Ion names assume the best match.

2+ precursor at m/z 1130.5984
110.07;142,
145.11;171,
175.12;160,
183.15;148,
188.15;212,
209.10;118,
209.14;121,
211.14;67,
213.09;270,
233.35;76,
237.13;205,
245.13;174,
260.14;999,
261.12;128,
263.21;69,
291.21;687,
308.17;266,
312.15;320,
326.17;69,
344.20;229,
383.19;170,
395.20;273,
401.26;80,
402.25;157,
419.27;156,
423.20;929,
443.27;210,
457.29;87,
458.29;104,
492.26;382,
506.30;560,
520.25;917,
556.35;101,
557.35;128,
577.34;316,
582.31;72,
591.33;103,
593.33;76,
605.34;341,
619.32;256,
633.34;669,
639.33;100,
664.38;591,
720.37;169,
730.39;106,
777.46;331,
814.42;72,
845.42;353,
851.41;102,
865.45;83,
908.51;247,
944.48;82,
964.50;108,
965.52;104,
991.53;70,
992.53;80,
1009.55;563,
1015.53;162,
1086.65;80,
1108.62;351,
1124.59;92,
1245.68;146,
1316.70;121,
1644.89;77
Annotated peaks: {"291.21": "y1", "419.27": "y2", "506.30": "y3", "577.34": "y4", "664.38": "y5", "777.46": "y6", "908.51": "y7", "1009.55": "y8", "1108.62": "y9", "1245.68": "y10", "1316.70": "y11", "260.14": "b1", "423.20": "b2", "520.25": "b3", "633.34": "b4", "730.39": "b5", "845.42": "b6", "944.48": "b7", "1015.53": "b8", "401.26": "y2-H2O", "402.25": "y2-NH3", "991.53": "y8-H2O", "992.53": "y8-NH3", "395.20": "a2", "492.26": "a3", "605.34": "a4", "183.15": "internal PL-CO", "209.10": "internal AH", "209.14": "internal HV-CO", "211.14": "internal PL", "213.09": "internal PD", "237.13": "internal HV", "245.13": "internal ML", "261.12": "internal YP", "308.17": "internal VAH", "312.15": "internal PDV", "326.17": "internal LPD", "383.19": "internal PDVA", "593.33": "internal PLPDVA", "619.32": "internal PDVAHV", "110.07": "immonium H", "145.11": "whole tag"}
Ranking:
  (+144.10)-DYPLPDVAHVTMLSASQK(+144.10) 99%
Precursor mass error: +0.4 ppm | Bond coverage: 17 of 17 | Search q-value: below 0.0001 | Neutral mass: 2259.182 Da | Order not fixed by the main ion series: none

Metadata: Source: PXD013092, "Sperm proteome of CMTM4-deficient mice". In terms of species, the sample is from Mus musculus. Sample conditions: material: sperm; itraq mix: Cmtm4 knockout and wild type. Proteolytic enzyme: trypsin. Instrument of acquisition: Q Exactive.